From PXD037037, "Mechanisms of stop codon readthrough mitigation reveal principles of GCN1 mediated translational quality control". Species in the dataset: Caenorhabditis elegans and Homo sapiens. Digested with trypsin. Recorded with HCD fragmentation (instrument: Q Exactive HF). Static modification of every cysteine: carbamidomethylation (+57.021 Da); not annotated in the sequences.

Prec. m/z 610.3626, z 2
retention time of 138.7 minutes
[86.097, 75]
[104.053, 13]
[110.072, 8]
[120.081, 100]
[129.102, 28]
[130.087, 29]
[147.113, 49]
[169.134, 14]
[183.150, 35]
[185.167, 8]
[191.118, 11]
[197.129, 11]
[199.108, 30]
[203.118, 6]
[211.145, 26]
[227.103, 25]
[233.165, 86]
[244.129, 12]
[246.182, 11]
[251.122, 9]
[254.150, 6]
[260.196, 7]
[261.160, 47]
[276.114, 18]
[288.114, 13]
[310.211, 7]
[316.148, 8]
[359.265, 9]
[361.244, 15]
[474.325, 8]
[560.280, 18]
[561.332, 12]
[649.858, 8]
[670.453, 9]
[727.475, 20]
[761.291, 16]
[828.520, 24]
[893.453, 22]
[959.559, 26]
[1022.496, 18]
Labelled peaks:
147.113,y1 +K
260.196,y2 +I
361.244,y3 +T
474.325,y4 +I
670.453,y6 +PV
727.475,y7 +G
828.520,y8 +T
959.559,y9 +M
261.160,b2 +LF
129.102,y1-18
130.087,y1-17
233.165,a2
169.134,PV-28 internal
197.129,PV internal
254.150,GPV internal
310.211,PVI internal
86.097,immonium L/I
104.053,immonium M
120.081,immonium F
Likeliest peptide: LFMTGPVITIK, probability 99%
Molecular formula: C58H98N12O14S
Bond coverage: 8 of 10
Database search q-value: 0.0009
Source protein: RNA helicase (C24H12.4, O17157)
Position in protein: 288-298
Neutral mass: 1218.711 Da
Stretches of unproven order: L1-F2, P6-V7